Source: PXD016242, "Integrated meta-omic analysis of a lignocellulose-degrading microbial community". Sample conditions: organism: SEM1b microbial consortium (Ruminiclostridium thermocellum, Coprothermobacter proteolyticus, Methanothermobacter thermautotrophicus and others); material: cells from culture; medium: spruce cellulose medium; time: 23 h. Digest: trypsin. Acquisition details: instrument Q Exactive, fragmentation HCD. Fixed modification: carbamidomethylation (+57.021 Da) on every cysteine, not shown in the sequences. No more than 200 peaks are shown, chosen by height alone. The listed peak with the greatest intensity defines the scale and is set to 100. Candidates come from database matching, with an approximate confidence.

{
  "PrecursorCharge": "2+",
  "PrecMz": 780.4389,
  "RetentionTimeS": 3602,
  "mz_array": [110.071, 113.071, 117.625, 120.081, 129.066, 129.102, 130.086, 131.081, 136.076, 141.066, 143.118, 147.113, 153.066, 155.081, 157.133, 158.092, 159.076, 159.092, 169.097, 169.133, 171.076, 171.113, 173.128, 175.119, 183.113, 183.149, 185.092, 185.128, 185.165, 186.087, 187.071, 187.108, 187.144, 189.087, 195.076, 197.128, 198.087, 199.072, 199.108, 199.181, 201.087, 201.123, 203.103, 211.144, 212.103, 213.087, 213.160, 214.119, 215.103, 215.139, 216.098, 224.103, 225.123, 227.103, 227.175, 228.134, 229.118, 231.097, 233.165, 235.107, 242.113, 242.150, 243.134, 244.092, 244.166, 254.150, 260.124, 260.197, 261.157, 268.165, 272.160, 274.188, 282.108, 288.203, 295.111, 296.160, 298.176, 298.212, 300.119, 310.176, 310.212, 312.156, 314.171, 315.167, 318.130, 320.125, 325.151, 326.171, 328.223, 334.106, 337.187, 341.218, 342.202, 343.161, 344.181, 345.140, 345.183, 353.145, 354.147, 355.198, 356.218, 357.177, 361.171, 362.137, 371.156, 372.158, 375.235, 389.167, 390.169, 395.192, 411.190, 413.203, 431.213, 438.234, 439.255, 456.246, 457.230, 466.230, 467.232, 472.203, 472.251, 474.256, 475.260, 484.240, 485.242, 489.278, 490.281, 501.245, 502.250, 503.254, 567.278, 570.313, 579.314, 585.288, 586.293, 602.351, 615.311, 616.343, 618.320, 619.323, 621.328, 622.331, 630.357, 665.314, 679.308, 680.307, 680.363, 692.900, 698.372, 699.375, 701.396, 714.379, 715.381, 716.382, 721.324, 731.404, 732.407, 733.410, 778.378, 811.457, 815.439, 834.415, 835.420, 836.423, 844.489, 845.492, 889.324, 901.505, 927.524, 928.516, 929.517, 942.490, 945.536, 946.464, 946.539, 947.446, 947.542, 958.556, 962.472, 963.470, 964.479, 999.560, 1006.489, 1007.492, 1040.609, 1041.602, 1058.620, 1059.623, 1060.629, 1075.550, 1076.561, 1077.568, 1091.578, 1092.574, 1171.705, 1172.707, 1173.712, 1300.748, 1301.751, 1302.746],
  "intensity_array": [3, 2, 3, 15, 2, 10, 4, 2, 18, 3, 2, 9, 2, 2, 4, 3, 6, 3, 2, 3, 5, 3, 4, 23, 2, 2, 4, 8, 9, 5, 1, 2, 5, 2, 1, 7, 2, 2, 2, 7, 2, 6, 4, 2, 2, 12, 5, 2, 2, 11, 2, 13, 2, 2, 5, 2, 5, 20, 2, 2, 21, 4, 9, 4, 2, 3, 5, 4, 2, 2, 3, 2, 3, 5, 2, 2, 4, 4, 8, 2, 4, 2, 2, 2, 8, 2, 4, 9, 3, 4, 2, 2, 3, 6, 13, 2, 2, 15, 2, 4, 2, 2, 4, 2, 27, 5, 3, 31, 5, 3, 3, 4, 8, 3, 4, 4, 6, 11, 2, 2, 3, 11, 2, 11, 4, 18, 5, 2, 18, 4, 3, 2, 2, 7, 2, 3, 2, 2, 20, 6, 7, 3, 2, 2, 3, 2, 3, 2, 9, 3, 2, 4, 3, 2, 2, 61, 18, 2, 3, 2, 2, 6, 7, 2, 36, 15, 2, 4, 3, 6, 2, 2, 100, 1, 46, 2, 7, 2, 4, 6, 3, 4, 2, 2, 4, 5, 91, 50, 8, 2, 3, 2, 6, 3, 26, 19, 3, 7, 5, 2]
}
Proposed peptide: ASTEIITIIENSIR
ID confidence: confident
Elemental formula: C67H118N18O24
Monoisotopic mass: 1558.8566 Da
Precursor mass error: +4.2 ppm
Share of listed intensity explained: 70%
Bonds covered: 12 of 13
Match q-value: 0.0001
Protein's organism: Acetivibrio thermocellus
Precursor neutral mass: 1558.863 Da
Assignments:
m/z 175.119: y1 +R
m/z 288.203: y2 +I
m/z 375.235: y3 +S
m/z 489.278: y4 +N
m/z 618.320: y5 +E
m/z 731.404: y6 +I
m/z 844.489: y7 +I
m/z 945.536: y8 +T
m/z 1058.620: y9 +I
m/z 1171.705: y10 +I
m/z 1300.748: y11 +E
m/z 701.396: y12 2+ +T
m/z 159.076: b2 +AS
m/z 260.124: b3 +T
m/z 389.167: b4 +E
m/z 502.250: b5 +I
m/z 158.092: y1-NH3
m/z 472.251: y4-NH3
m/z 714.379: y6-NH3
m/z 927.524: y8-H2O
m/z 928.516: y8-NH3
m/z 1040.609: y9-H2O
m/z 1041.602: y9-NH3
m/z 141.066: b2-H2O
m/z 242.113: b3-H2O
m/z 371.156: b4-H2O
m/z 484.240: b5-H2O
m/z 698.372: b7-H2O
m/z 811.457: b8-H2O
m/z 131.081: a2
m/z 361.171: a4
m/z 474.256: a5
m/z 171.076: int. ST-H2O
m/z 173.128: int. SI-CO
m/z 183.113: int. SI-H2O
m/z 187.144: int. IT-CO
m/z 189.087: int. ST
m/z 197.128: int. IT-H2O
m/z 199.181: int. II-CO
m/z 201.123: int. SI
m/z 203.103: int. TE-CO
m/z 213.087: int. TE-H2O
m/z 215.139: int. IT
m/z 216.098: int. EN-CO
m/z 225.123: int. EI-H2O
m/z 227.175: int. II
m/z 231.097: int. TE
m/z 243.134: int. EI
m/z 244.092: int. EN
m/z 300.119: int. STE-H2O
m/z 310.212: int. IIT-H2O
m/z 315.167: int. NSI
m/z 318.130: int. STE
m/z 326.171: int. TEI-H2O
m/z 328.223: int. IIT
m/z 344.181: int. TEI
m/z 356.218: int. EII
m/z 357.177: int. IEN
m/z 431.213: int. STEI
m/z 345.183: int. TEI 13C
m/z 372.158: b4-H2O 13C
m/z 390.169: b4 13C
m/z 475.260: a5 13C
m/z 485.242: b5-H2O 13C
m/z 490.281: y4 13C
m/z 503.254: b5 13C
m/z 619.323: y5 13C
m/z 699.375: b7-H2O 13C
m/z 715.381: y6-NH3 13C
m/z 716.382: y6-NH3 13C2
m/z 732.407: y6 13C
m/z 733.410: y6 13C2
m/z 845.492: y7 13C
m/z 929.517: y8-NH3 13C
m/z 946.539: y8 13C
m/z 947.542: y8 13C2
m/z 1059.623: y9 13C
m/z 1060.629: y9 13C2
m/z 1172.707: y10 13C
m/z 1173.712: y10 13C2
m/z 1301.751: y11 13C
m/z 1302.746: y11 13C2